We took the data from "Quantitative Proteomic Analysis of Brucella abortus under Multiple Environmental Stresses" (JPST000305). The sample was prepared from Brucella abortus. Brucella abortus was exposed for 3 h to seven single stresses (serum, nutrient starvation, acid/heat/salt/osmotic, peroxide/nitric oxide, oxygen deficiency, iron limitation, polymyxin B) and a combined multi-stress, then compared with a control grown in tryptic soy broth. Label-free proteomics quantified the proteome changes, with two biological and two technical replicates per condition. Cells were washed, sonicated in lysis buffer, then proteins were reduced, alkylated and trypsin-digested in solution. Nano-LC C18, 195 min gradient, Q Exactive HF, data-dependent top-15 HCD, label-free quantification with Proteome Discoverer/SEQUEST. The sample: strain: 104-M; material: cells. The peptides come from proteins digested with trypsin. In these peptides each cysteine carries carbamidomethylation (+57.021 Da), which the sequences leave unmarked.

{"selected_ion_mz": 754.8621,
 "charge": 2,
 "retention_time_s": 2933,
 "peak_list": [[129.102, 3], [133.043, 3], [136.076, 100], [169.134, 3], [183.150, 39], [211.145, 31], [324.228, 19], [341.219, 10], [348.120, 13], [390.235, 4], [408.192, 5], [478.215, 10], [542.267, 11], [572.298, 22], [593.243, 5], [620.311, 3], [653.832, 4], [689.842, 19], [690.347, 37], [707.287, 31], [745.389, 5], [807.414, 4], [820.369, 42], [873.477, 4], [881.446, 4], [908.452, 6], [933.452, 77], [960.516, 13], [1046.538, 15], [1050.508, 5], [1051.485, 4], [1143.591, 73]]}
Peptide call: DSYPILINDESDK [99%]
Monoisotopic mass: 1507.7042 Da; Explained intensity: 79%; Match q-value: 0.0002; Order not fixed by the main ion series: D1-S2, E10-K13
Ions assigned: 478.215 (y4+); 593.243 (y5+); 707.287 (y6+); 820.369 (y7+); 933.452 (y8+); 1046.538 (y9+); 1143.591 (y10+); 572.298 (y10++); 653.832 (y11++); 129.102 (y1-H2O+); 348.120 (b3-H2O+); 183.150 (int. PI-CO); 211.145 (int. PI); 324.228 (int. PIL); 341.219 (int. LIN); 136.076 (immonium Y)